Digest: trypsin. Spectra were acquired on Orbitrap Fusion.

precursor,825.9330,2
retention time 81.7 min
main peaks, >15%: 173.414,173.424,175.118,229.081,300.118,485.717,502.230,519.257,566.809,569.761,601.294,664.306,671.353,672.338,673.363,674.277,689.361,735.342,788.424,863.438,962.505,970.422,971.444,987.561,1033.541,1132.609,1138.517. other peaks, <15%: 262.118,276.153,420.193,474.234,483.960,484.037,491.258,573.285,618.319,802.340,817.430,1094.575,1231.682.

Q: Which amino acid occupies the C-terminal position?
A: Arginine, written R.

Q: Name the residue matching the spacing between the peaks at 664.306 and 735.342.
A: The match is alanine (A): gap 71.036, residue mass 71.037.

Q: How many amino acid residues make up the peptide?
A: It contains 16 residues.

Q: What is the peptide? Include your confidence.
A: GTFNVVAVKAPGYGDR
ID confidence: near certain
Alternatives: none close

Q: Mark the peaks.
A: 175.12 [y1] | 664.31 [y6] | 735.34 [y7] | 863.44 [y8] | 962.51 [y9] | 1033.54 [y10] | 1132.61 [y11] | 566.81 [y11(2+)] | 1231.68 [y12] | 673.36 [y13(2+)] | 420.19 [b4] | 519.26 [b5] | 618.32 [b6] | 689.36 [b7] | 788.42 [b8] | 987.56 [b10] | 502.23 [b5-17] | 601.29 [b6-17] | 671.35 [b7-18] | 672.34 [b7-17] | 491.26 [a5] | 262.12 [internal-FN]

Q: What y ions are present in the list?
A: y1, y6, y7, y8, y9, y10, y11, y12 and y13.

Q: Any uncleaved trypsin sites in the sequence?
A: Total missed: 1 (after K9).

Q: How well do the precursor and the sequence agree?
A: Theory gives m/z 825.9336; the error is then -0.7 ppm.

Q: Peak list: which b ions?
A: b4, b5, b6, b7, b8 and b10.